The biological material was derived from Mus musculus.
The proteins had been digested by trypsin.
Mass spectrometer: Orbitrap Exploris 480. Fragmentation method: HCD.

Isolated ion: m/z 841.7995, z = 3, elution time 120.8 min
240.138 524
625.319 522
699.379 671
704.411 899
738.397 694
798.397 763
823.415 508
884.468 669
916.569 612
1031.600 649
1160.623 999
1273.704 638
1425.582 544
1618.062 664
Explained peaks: y6 (704.41), y8 +VL (916.57), y9 +D (1031.60), y10 +E (1160.62), y11 +L (1273.70), b8 (798.40), b14-NH3 2+ (738.40)
Best hit: KGSALDPEPQVKLEDVLPLAFTR - probable, 90%
Modified residues: none; Calculated mass: 2522.3744 Da; Precursor mass error: +0.9 ppm; Share of listed intensity explained: 56%; Bond coverage: 6 of 22; From protein: Heterochromatin protein 1-binding protein 3 (Hp1bp3, Q3TEA8); Residues: 247-269; Species: Mus musculus; Observed mass: 2522.377 Da; Stretches of unproven order: K1-E8, P9-K12, V16-L17, P18-R23